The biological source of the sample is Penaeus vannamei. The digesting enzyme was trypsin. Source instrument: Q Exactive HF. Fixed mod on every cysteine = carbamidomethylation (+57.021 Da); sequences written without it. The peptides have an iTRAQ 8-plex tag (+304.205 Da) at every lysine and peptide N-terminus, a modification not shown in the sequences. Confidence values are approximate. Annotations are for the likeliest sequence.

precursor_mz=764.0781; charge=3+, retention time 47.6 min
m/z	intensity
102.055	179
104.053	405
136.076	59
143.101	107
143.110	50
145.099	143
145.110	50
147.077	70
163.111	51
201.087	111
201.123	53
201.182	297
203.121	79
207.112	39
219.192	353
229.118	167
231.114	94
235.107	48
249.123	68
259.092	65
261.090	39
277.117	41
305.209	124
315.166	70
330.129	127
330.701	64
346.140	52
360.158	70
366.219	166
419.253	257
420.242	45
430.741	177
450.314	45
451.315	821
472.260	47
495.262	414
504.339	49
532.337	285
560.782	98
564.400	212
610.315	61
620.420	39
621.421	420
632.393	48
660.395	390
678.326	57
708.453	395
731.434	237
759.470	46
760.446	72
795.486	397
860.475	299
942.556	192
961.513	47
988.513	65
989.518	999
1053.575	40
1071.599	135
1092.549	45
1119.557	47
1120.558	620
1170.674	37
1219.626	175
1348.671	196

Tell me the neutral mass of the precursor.
The neutral mass is 2289.212 Da, from (m/z − 1.00728) × 3.

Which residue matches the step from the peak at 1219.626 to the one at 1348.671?
The residue matching the gap of 129.045 is glutamate (E), residue mass 129.043.

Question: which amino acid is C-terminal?
K, lysine.

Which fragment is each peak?
| m/z | ion |
|---|---|
| 451.315 | y1 |
| 564.400 | y2 |
| 621.421 | y3 |
| 708.453 | y4 |
| 795.486 | y5 |
| 942.556 | y6 |
| 1071.599 | y7 |
| 1170.674 | y8 |
| 419.253 | b1 |
| 532.337 | b2 |
| 660.395 | b3 |
| 731.434 | b4 |
| 860.475 | b5 |
| 989.518 | b6 |
| 1120.558 | b7 |
| 1219.626 | b8 |
| 1348.671 | b9 |
| 504.339 | a2 |
| 201.087 | int(AE) |
| 201.123 | int(VE-28) |
| 203.121 | int(MV-28) |
| 207.112 | int(FS-28) |
| 229.118 | int(VE) |
| 231.114 | int(MV) |
| 235.107 | int(FS) |
| 249.123 | int(EF-28) |
| 259.092 | int(EE) |
| 261.090 | int(EM) |
| 277.117 | int(EF) |
| 330.129 | int(AEE) |
| 360.158 | int(EMV) |
| 102.055 | immonium E |
| 104.053 | immonium M |
| 305.209 | tag ion |

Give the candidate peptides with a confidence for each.
NIQAEEMVEFSSGLK (very high, 99%)

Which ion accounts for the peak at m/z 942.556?
The signal at m/z 942.556 is annotated y6: the last 6 residues (FSSGLK), charge 1+.

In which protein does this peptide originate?
ATP synthase subunit alpha (D3W7E4), residues 86 to 100 (shared; other genes: 1).

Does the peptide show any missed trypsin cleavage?
No missed sites.